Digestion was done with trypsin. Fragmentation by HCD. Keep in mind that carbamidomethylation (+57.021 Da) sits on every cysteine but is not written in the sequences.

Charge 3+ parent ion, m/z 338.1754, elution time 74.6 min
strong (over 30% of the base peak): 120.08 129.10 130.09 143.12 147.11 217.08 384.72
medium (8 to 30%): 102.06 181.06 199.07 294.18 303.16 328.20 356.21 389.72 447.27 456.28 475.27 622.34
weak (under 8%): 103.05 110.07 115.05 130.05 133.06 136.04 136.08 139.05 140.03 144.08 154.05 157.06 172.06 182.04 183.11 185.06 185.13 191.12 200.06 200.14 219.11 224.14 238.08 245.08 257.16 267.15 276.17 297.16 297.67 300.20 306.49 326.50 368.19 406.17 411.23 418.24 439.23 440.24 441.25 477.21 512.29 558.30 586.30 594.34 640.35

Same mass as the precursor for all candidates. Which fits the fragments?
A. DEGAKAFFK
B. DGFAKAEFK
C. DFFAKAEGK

Answer: A

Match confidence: confident, 99%
Fragment annotation: 102.06 (imm E) | 120.08 (imm F) | 129.10 (y1-H2O) | 130.09 (y1-NH3) | 147.11 (y1) | 191.12 (internal AF-CO) | 200.14 (internal AK) | 217.08 (a2) | 219.11 (internal AF) | 245.08 (b2) | 257.16 (internal GAK) | 276.17 (y2-H2O) | 294.18 (y2) | 328.20 (internal GAKA) | 356.21 (y6++) | 384.72 (y7++) | 418.24 (internal AKAF) | 440.24 (y8-H2O++) | 441.25 (y3) | 512.29 (y4)